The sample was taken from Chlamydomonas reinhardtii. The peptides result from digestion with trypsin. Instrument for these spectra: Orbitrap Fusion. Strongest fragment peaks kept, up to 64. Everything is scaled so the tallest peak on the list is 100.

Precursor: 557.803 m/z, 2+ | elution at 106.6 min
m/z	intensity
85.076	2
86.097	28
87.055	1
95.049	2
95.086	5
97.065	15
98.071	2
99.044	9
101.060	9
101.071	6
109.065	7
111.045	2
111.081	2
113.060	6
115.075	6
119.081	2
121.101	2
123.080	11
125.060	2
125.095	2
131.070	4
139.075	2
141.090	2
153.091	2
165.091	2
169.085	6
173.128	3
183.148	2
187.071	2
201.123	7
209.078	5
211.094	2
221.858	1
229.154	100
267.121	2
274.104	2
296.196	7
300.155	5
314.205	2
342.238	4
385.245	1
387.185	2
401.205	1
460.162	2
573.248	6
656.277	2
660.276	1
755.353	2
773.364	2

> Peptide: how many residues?
Residues: 11.

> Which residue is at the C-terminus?
L/I (leucine or isoleucine).

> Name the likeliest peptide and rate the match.
1. VTIADSGELPL (confident)

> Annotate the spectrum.
mz,ion
86.097,Imm-L/I
173.128,a2
187.071,int. AD
201.123,b2
229.154,y2
274.104,int. ADS
296.196,b3-H2O
300.155,int. IAD
314.205,b3
342.238,y3
385.245,b4
387.185,int. IADS
401.205,int. TIAD
755.353,b8-H2O
773.364,b8

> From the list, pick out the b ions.
b2, b3, b4 and b8.

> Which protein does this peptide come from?
Peptidyl-prolyl cis-trans isomerase (CHLRE_06g284900v5, A8J282), residues 212 to 222.

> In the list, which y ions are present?
y2 and y3.